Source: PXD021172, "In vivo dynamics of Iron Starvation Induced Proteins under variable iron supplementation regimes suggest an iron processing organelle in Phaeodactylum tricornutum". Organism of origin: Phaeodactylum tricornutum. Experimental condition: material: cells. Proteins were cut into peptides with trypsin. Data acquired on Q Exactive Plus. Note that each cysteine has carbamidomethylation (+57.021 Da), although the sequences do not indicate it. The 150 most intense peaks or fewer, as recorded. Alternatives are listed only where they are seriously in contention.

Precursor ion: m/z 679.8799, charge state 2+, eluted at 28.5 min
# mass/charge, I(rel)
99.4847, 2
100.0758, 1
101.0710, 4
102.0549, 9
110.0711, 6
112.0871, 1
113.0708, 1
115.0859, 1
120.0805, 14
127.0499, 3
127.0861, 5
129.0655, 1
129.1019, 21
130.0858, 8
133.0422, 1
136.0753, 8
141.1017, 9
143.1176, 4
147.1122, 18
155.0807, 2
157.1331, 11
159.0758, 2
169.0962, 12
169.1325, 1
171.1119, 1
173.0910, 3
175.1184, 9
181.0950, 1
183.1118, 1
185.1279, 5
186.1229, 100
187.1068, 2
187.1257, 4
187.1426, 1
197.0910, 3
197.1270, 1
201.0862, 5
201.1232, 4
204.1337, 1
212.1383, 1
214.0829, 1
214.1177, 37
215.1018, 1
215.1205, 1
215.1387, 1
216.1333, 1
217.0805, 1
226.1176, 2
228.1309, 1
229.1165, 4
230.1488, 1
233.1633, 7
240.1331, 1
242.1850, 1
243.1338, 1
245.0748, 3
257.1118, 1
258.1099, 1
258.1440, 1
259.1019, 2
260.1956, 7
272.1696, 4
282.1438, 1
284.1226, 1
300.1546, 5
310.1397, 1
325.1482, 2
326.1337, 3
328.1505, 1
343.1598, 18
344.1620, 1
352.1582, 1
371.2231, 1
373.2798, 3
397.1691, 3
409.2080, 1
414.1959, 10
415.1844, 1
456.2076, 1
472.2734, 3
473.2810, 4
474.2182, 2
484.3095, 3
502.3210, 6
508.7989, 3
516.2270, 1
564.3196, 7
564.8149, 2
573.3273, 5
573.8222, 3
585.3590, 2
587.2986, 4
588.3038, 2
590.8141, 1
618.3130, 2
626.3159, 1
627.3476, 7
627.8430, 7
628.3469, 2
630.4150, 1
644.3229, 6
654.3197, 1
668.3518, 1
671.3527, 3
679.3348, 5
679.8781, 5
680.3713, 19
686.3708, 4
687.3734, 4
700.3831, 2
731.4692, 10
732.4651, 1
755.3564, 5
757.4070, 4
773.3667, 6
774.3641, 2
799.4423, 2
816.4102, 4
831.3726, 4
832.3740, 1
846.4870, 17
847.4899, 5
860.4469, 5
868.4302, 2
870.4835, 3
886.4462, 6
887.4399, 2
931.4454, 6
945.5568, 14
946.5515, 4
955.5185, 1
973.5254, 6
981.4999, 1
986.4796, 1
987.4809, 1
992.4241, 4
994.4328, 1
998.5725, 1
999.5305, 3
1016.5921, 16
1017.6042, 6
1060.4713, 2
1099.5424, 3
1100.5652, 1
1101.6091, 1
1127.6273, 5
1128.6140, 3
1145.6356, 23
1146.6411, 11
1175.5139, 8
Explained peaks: immonium E (102.0549) | y1-H2O (129.1019) | y1-NH3 (130.0858) | internal AV-CO (143.1176) | y1 (147.1122) | internal AV (171.1119) | internal EA-CO (173.0910) | a2 (186.1229) | internal VD-CO (187.1068) | a2 isotope (187.1257) | b2-NH3 (197.0910) | internal EA (201.0862) | internal VE-CO (201.1232) | internal TK-H2O (212.1383) | b2 (214.1177) | internal VD (215.1018) | b2 isotope (215.1205) | internal EI-CO (215.1387) | internal DT (217.0805) | internal VE (229.1165) | internal TK (230.1488) | internal KE-H2O (240.1331) | y2-H2O (242.1850) | internal EI (243.1338) | internal KE (258.1440) | y2 (260.1956) | internal VEA-H2O (282.1438) | internal VEA (300.1546) | b3-H2O (325.1482) | b3-NH3 (326.1337) | b3 (343.1598) | b3 isotope (344.1620) | y3 (373.2798) | b4-NH3 (397.1691) | b4 (414.1959) | internal TKEI (472.2734) | y8²⁺ (473.2810) | internal DTKE (474.2182) | y4-H2O (484.3095) | y4 (502.3210) | y9²⁺ (508.7989) | y10-H2O²⁺ (564.3196) | y10²⁺ (573.3273) | y5 (630.4150) | precursor²⁺ (679.8781) | y6 (731.4692) | y7 (846.4870) | y7 isotope (847.4899) | y8 (945.5568) | b9 (986.4796) | b9 isotope (987.4809) | y9 (1016.5921) | y9 isotope (1017.6042) | y10-H2O (1127.6273) | y10-NH3 (1128.6140) | y10 (1145.6356) | y10 isotope (1146.6411)
Top candidate: NVEAVDTKEIIK
Confidence: confident, 99%
PTMs: none
Chemical formula: C59H103N15O21
Cleavages seen: 10 of 11
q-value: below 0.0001
Precursor neutral mass: 1357.745 Da